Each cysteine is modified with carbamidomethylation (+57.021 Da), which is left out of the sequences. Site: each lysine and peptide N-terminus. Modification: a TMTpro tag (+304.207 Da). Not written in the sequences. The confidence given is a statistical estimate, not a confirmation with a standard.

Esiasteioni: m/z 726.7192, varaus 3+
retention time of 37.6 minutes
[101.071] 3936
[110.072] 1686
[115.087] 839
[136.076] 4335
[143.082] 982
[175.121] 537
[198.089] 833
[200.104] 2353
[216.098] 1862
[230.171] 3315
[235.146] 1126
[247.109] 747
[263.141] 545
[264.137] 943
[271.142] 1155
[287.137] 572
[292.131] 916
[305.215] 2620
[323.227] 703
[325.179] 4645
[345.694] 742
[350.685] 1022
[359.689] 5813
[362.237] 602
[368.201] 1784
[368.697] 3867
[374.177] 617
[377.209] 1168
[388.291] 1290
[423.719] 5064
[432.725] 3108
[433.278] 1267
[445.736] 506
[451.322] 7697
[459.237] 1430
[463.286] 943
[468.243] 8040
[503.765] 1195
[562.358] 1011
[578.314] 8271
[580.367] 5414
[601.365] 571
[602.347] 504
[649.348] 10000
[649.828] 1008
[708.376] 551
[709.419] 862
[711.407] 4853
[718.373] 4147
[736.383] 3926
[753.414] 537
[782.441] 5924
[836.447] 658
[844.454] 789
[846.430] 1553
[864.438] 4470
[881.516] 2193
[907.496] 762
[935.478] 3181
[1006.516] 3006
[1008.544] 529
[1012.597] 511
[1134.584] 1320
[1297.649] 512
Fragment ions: y1+ +K (451.32) | y2+ +E (580.37) | y3+ +M (711.41) | y4+ +A (782.44) | y5+ +V (881.52) | b1+ +G (362.24) | b2+ +T (463.29) | b3+ +D (578.31) | b4+ +A (649.35) | b5+ +S (736.38) | b6+ +Q (864.44) | b7+ +A (935.48) | b8+ +A (1006.52) | b9+ +Q (1134.58) | b10+ +Y (1297.65) | y2-H2O+ (562.36) | b5-H2O+ (718.37) | b6-H2O+ (846.43) | a6+ (836.45) | internal AA-CO (115.09) | internal AA (143.08) | internal SQ-H2O (198.09) | internal QA (200.10) | internal SQ (216.10) | internal YV-CO (235.15) | internal YV (263.14) | internal QY-CO (264.14) | internal QAA (271.14) | internal ASQ (287.14) | internal QY (292.13) | immonium Q (101.07) | immonium Y (136.08) | whole tag (305.22)
Proposed sequence: GTDASQAAQYVAMEK
Chance of being right: 99%
Mods: only the fixed ones | Chemical formula: C81[13C]14H154N20[15N]4O31S | Calculated mass: 2177.1284 Da | Precursor error: +3.4 ppm | Measured neutral mass: 2177.136 Da

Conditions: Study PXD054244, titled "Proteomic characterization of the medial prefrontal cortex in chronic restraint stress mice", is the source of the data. The sample under study is from Mus musculus. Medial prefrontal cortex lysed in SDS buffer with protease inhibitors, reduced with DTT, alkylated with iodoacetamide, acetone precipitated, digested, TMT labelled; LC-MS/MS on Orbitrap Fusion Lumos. The sample: material: medial prefrontal cortex. Digestion protease: trypsin. Acquisition instrument: Orbitrap Fusion Lumos.